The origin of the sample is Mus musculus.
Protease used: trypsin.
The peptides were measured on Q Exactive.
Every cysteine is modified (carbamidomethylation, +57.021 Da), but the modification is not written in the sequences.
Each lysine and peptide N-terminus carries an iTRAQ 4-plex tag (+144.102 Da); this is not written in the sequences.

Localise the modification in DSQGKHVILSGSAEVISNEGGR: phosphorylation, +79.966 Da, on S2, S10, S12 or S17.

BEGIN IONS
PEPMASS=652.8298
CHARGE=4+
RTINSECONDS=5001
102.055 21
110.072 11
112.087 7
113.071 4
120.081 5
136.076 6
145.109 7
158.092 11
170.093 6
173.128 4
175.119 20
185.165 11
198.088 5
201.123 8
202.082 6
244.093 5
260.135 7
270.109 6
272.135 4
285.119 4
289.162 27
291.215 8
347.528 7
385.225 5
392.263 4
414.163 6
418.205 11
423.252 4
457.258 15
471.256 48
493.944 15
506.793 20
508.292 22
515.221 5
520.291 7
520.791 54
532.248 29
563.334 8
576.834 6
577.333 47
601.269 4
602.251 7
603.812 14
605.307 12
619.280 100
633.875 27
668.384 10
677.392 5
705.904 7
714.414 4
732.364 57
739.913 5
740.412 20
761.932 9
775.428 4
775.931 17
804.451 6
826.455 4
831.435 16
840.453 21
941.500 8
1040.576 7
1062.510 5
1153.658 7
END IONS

Modification at S12 explains b10^2 at 677.392 and b11^2 at 705.904; modification at S10 does not. ion(s): y6 at 619.280, y7 at 732.364 and y8 at 831.435 | fits: S12 | does not fit: S17. A fit to b6^2 at 471.256, b7^2 at 520.791 and b8^2 at 577.333 is obtained with S12 and not with S2. The location is S12: DSQGKHVILSGS[Phospho]AEVISNEGGR.

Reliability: 85%
Close rivals: DSQGKHVILS[Phospho]GSAEVISNEGGR [10%]
Explained peaks (top candidate): 102.055 Imm-E, 110.072 Imm-H, 112.087 Imm-R-NH3, 145.109 intact tag, 158.092 y1-NH3, 173.128 internal LS-CO, 175.119 y1, 201.123 internal LS, 202.082 internal SN, 244.093 internal NE, 260.135 b1, 272.135 y3-NH3, 289.162 y3, 347.528 b7^3, 385.225 b8^3, 418.205 y4, 471.256 b6^2, 515.221 b4-NH3, 520.791 b7^2, 532.248 b4, 577.333 b8^2, 601.269 y6-H2O, 602.251 y6-NH3, 619.280 y6, 633.875 b9^2, 668.384 b10-H2O^2, 677.392 b10^2, 705.904 b11^2, 732.364 y7, 740.412 b12-H3PO4^2, 775.931 b13-H3PO4^2, 804.451 b5, 831.435 y8, 840.453 b14-H3PO4^2, 941.500 b6, 1040.576 b7, 1153.658 b8